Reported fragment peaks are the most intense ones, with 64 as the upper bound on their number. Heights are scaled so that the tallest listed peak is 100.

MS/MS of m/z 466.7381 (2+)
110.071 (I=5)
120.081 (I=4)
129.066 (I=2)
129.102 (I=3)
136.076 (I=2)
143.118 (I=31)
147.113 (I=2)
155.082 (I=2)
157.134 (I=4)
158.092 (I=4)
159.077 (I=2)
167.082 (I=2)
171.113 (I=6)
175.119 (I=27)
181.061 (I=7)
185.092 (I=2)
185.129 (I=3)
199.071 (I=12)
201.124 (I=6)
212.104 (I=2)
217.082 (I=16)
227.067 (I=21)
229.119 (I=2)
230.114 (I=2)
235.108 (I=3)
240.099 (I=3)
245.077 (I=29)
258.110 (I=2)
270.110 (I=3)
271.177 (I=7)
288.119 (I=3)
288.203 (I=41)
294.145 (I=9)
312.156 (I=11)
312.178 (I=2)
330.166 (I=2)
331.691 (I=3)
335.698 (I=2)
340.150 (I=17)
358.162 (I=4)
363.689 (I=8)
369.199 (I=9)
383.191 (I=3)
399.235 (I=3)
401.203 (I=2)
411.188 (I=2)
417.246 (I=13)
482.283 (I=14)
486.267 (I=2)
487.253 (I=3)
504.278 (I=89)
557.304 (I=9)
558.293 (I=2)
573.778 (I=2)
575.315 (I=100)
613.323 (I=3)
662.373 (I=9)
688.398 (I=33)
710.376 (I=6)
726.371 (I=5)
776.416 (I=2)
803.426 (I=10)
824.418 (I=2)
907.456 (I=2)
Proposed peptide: EDLASEIR
ID confidence: confident, 99%
PTMs: none
Elemental formula: C38H65N11O16
Bond coverage: 7 of 7
Protein match: AMMECR1 domain-containing protein (Q6EXA5)
Residues: 311-318
Species: Dehalobacter restrictus
Order taken from the database: none
Marked peaks:
110.071 (I=5) <?>
120.081 (I=4) <?>
129.066 (I=2) <?>
129.102 (I=3) <?>
136.076 (I=2) <?>
143.118 (I=31) <?>
147.113 (I=2) <?>
155.082 (I=2) <?>
157.134 (I=4) <int LA-CO>
158.092 (I=4) <y1-NH3>
159.077 (I=2) <int AS>
167.082 (I=2) <?>
171.113 (I=6) <?>
175.119 (I=27) <y1>
181.061 (I=7) <?>
185.092 (I=2) <?>
185.129 (I=3) <int LA>
199.071 (I=12) <?>
201.124 (I=6) <int DL-CO>
212.104 (I=2) <?>
217.082 (I=16) <a2>
227.067 (I=21) <b2-H2O>
229.119 (I=2) <int DL>
230.114 (I=2) <?>
235.108 (I=3) <?>
240.099 (I=3) <?>
245.077 (I=29) <b2>
258.110 (I=2) <?>
270.110 (I=3) <int ASE-H2O>
271.177 (I=7) <y2-NH3>
288.119 (I=3) <int ASE>
288.203 (I=41) <y2>
294.145 (I=9) <?>
312.156 (I=11) <?>
312.178 (I=2) <?>
330.166 (I=2) <a3>
331.691 (I=3) <?>
335.698 (I=2) <y6-H2O++>
340.150 (I=17) <b3-H2O>
358.162 (I=4) <b3>
363.689 (I=8) <?>
369.199 (I=9) <?>
383.191 (I=3) <?>
399.235 (I=3) <y3-H2O>
401.203 (I=2) <int LASE>
411.188 (I=2) <b4-H2O>
417.246 (I=13) <y3>
482.283 (I=14) <?>
486.267 (I=2) <y4-H2O>
487.253 (I=3) <y4-NH3>
504.278 (I=89) <y4>
557.304 (I=9) <y5-H2O>
558.293 (I=2) <y5-NH3>
573.778 (I=2) <?>
575.315 (I=100) <y5>
613.323 (I=3) <?>
662.373 (I=9) <?>
688.398 (I=33) <y6>
710.376 (I=6) <?>
726.371 (I=5) <?>
776.416 (I=2) <?>
803.426 (I=10) <y7>
824.418 (I=2) <?>
907.456 (I=2) <?>

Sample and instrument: The biological source of the sample is Dehalobacter restrictus. Proteins were proteolysed with trypsin. Acquisition details: instrument Orbitrap Exploris 480, fragmentation HCD.